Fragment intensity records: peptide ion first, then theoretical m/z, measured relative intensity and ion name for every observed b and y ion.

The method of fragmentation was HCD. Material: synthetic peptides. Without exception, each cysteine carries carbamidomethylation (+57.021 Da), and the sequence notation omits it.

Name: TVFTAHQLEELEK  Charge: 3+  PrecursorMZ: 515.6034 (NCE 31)
147.1128 : 12 <y1>
201.1234 : 26 <b2>
276.1554 : 8 <y2>
389.2395 : 7 <y3>
513.2667 : 33 <y8++>
518.2820 : 5 <y4>
548.7853 : 19 <y9++>
599.3091 : 22 <y10++>
647.3246 : 6 <y5>
672.8433 : 100 <y11++>
722.3776 : 6 <y12++>
760.4087 : 11 <y6>
888.4673 : 13 <y7>
1025.5262 : 7 <y8>
1096.5634 : 6 <y9>

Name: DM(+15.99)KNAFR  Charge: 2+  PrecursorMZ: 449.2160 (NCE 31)
175.1190 : 28 <y1>
263.0696 : 8 <b2>
318.1848 : 23 <y5++>
322.1874 : 12 <y2>
391.7025 : 42 <y6++>
393.2245 : 31 <y3>
505.2075 : 1 <b4>
507.2674 : 100 <y4>
635.3624 : 74 <y5>

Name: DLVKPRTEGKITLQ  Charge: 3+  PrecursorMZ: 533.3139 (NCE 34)
147.0764 : 100 <y1>
229.1183 : 66 <b2>
260.1605 : 25 <y2>
328.1867 : 6 <b3>
355.2214 : 3 <b6++>
361.2082 : 4 <y3>
445.2531 : 1 <y8++>
470.2665 : 3 <b8++>
474.2922 : 3 <y4>
562.8248 : 32 <b10++>
571.8300 : 61 <y10++>
619.3668 : 18 <b11++>
635.8775 : 59 <y11++>
669.8906 : 24 <b12++>
685.4117 : 72 <y12++>
726.4327 : 14 <b13++>
939.5258 : 3 <b8>
1124.6422 : 10 <b10>
1142.6528 : 3 <y10>

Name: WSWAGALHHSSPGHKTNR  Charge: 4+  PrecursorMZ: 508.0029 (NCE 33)
175.1190 : 35 <y1>
259.6559 : 4 <y4++>
274.1186 : 38 <b2>
328.1854 : 21 <y5++>
374.1917 : 17 <y10+++>
390.2096 : 38 <y3>
405.2225 : 48 <y7++>
419.8780 : 33 <y11+++>
448.7385 : 8 <y8++>
481.2518 : 8 <y13+++>
492.2545 : 37 <y9++>
500.2589 : 50 <y14+++>
518.3045 : 54 <y4>
523.9379 : 100 <y15+++>
560.7839 : 58 <y10++>
580.9500 : 13 <b16+++>
585.9644 : 15 <y16+++>
614.9750 : 6 <y17+++>
629.3134 : 46 <y11++>
685.8555 : 17 <y12++>
712.3849 : 25 <y6>
721.3740 : 6 <y13++>
749.8847 : 69 <y14++>
785.4033 : 90 <y15++>
809.4377 : 38 <y7>
896.4697 : 25 <y8>
983.5017 : 31 <y9>
1120.5607 : 23 <y10>

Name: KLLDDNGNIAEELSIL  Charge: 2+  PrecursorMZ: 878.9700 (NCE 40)
132.1019 : 5 <y1>
242.1863 : 5 <b2>
245.1860 : 21 <y2>
355.2704 : 16 <b3>
435.7194 : 16 <b8++>
470.2973 : 13 <b4>
492.2614 : 16 <b9++>
527.7800 : 4 <b10++>
585.3243 : 12 <b5>
592.3013 : 2 <b11++>
699.3672 : 7 <b6>
756.3887 : 14 <b7>
870.4316 : 100 <b8>
983.5156 : 52 <b9>
1054.5527 : 28 <b10>
1183.5953 : 20 <b11>
1312.6379 : 12 <b12>

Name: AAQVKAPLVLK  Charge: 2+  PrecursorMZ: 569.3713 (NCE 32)
143.0815 : 24 <b2>
147.1128 : 55 <y1>
260.1969 : 64 <y2>
271.1401 : 82 <b3>
333.7003 : 6 <b7++>
359.2653 : 6 <y3>
370.2085 : 21 <b4>
434.3049 : 6 <y8++>
498.3342 : 18 <y9++>
533.8528 : 33 <y10++>
640.4392 : 67 <y6>
768.5342 : 100 <y7>
779.4774 : 48 <b8>
867.6026 : 61 <y8>
878.5458 : 55 <b9>
991.6299 : 9 <b10>
995.6612 : 6 <y9>

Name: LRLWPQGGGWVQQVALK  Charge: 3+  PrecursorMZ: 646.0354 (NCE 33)
147.1128 : 25 <y1>
260.1969 : 17 <y2>
270.1924 : 9 <b2>
285.1815 : 9 <b4++>
331.2340 : 25 <y3>
333.7079 : 6 <b5++>
383.2765 : 10 <b3>
393.2476 : 4 <y7++>
397.7372 : 3 <b6++>
430.3024 : 17 <y4>
454.7587 : 3 <b8++>
483.2694 : 4 <b9++>
558.3610 : 20 <y5>
569.3558 : 100 <b4>
576.3091 : 8 <b10++>
625.8433 : 3 <b11++>
666.4086 : 2 <b5>
686.4196 : 53 <y6>
689.8726 : 2 <b12++>
753.9019 : 2 <b13++>
785.4880 : 53 <y7>
794.4672 : 21 <b6>
851.4886 : 11 <b7>
908.5101 : 11 <b8>
965.5316 : 40 <b9>
971.5673 : 7 <y8>
1028.5887 : 8 <y9>
1085.6102 : 7 <y10>
1142.6317 : 21 <y11>
1151.6108 : 20 <b10>
1250.6793 : 4 <b11>

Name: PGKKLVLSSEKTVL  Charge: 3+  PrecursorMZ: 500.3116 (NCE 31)
132.1019 : 51 <y1>
155.0815 : 6 <b2>
231.1703 : 16 <y2>
262.6814 : 5 <b5++>
283.1765 : 12 <b3>
312.2156 : 54 <b6++>
338.6974 : 2 <y6++>
368.7576 : 100 <b7++>
382.2134 : 3 <y7++>
411.2714 : 10 <b4>
412.2737 : 26 <b8++>
438.7555 : 3 <y8++>
455.7896 : 6 <b9++>
460.3130 : 11 <y4>
520.3110 : 9 <b10++>
524.3555 : 21 <b5>
584.3585 : 33 <b11++>
589.3555 : 12 <y5>
623.4239 : 41 <b6>
634.8823 : 44 <b12++>
672.9267 : 4 <y12++>
676.3876 : 34 <y6>
684.4165 : 31 <b13++>
701.4374 : 18 <y13++>
736.5080 : 15 <b7>
763.4196 : 61 <y7>
823.5400 : 3 <b8>
876.5037 : 17 <y8>
1039.6146 : 6 <b10>

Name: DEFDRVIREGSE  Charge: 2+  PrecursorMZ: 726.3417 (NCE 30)
148.0604 : 14 <y1>
235.0925 : 7 <y2>
245.0768 : 12 <b2>
292.1139 : 2 <y3>
473.2592 : 72 <y8++>
516.2671 : 9 <b8++>
577.2576 : 11 <y5>
580.7884 : 8 <b9++>
604.3069 : 41 <y10++>
652.8151 : 10 <b11++>
663.2733 : 7 <b5>
668.8282 : 100 <y11++>
690.3417 : 9 <y6>
762.3417 : 4 <b6>
789.4101 : 8 <y7>
875.4258 : 8 <b7>

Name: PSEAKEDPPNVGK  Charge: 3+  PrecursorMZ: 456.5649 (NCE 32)
147.1128 : 6 <y1>
185.0921 : 10 <b2>
204.1343 : 15 <y2>
303.2027 : 7 <y3>
306.1792 : 17 <y6++>
314.1347 : 7 <b3>
321.6583 : 4 <b6++>
379.1718 : 30 <b7++>
385.1718 : 10 <b4>
417.2456 : 5 <y4>
427.6982 : 4 <b8++>
476.2245 : 3 <b9++>
492.2614 : 4 <y9++>
513.2667 : 2 <b5>
514.2984 : 26 <y5>
527.7800 : 5 <y10++>
533.2460 : 4 <b10++>
592.3013 : 1 <y11++>
611.3511 : 100 <y6>
635.8173 : 10 <y12++>
726.3781 : 3 <y7>
757.3363 : 8 <b7>
854.3890 : 1 <b8>
855.4207 : 4 <y8>

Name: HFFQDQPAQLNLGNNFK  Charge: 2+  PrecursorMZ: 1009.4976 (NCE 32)
147.1128 : 6 <y1>
285.1346 : 100 <b2>
294.1812 : 14 <y2>
408.2242 : 8 <y3>
432.2030 : 21 <b3>
486.2221 : 2 <b8++>
522.2671 : 9 <y4>
524.2827 : 6 <y9++>
560.2616 : 13 <b4>
579.2885 : 31 <y5>
606.7935 : 2 <b10++>
675.2885 : 32 <b5>
692.3726 : 18 <y6>
803.3471 : 44 <b6>
806.4155 : 27 <y7>
919.4996 : 16 <y8>
936.4448 : 2 <b16++>
971.4370 : 12 <b8>
1047.5582 : 8 <y9>
1099.4956 : 16 <b9>
1118.5953 : 7 <y10>
1212.5796 : 10 <b10>
1215.6481 : 51 <y11>
1343.7067 : 6 <y12>
1439.7067 : 6 <b12>
1458.7335 : 8 <y13>
1610.7710 : 2 <b14>
1733.8606 : 12 <y15>

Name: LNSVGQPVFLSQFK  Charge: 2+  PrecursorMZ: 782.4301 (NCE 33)
147.1128 : 11 <y1>
228.1343 : 100 <b2>
294.1812 : 26 <y2>
315.1663 : 81 <b3>
414.2347 : 6 <b4>
422.2398 : 17 <y3>
471.2562 : 4 <b5>
483.2764 : 4 <y8++>
509.2718 : 57 <y4>
599.3148 : 6 <b6>
622.3559 : 26 <y5>
625.3506 : 1 <y11++>
769.4243 : 26 <y6>
868.4927 : 4 <y7>
965.5455 : 69 <y8>
1093.6040 : 1 <y9>
1150.6255 : 23 <y10>
1249.6940 : 3 <y11>
1336.7260 : 3 <y12>